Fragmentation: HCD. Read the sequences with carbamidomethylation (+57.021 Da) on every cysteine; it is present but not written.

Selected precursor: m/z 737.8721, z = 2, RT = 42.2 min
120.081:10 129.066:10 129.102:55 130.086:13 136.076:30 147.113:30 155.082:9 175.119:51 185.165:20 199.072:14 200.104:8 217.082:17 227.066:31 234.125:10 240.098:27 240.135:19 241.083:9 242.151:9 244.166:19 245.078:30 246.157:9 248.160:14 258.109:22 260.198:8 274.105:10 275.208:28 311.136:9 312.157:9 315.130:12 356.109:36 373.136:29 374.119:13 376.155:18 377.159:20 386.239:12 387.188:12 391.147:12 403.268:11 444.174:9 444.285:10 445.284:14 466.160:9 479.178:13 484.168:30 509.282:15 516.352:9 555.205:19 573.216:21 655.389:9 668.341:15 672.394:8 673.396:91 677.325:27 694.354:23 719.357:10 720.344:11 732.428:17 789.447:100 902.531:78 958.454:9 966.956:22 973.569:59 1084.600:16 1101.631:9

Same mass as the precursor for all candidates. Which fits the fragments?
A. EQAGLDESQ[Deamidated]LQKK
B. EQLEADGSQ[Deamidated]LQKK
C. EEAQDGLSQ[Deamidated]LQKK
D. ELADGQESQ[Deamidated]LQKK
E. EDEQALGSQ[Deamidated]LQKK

Chosen: E (EDEQALGSQ[Deamidated]LQKK).

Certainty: secure
Fragment matches: 147.113 -> y1 | 275.208 -> y2 | 403.268 -> y3 | 516.352 -> y4 | 732.428 -> y6 | 789.447 -> y7 | 902.531 -> y8 | 973.569 -> y9 | 1101.631 -> y10 | 245.078 -> b2 | 374.119 -> b3 | 573.216 -> b5 | 129.102 -> y1-H2O | 130.086 -> y1-NH3 | 386.239 -> y3-NH3 | 1084.600 -> y10-NH3 | 227.066 -> b2-H2O | 356.109 -> b3-H2O | 484.168 -> b4-H2O | 555.205 -> b5-H2O | 217.082 -> a2 | 200.104 -> internal-QA | 240.098 -> internal-EQ-H2O | 242.151 -> internal-LQ | 258.109 -> internal-EQ | 274.105 -> internal-GSQ[Deamidated] | 373.136 -> internal-DEQ | 387.188 -> internal-LGSQ[Deamidated] | 444.174 -> internal-DEQA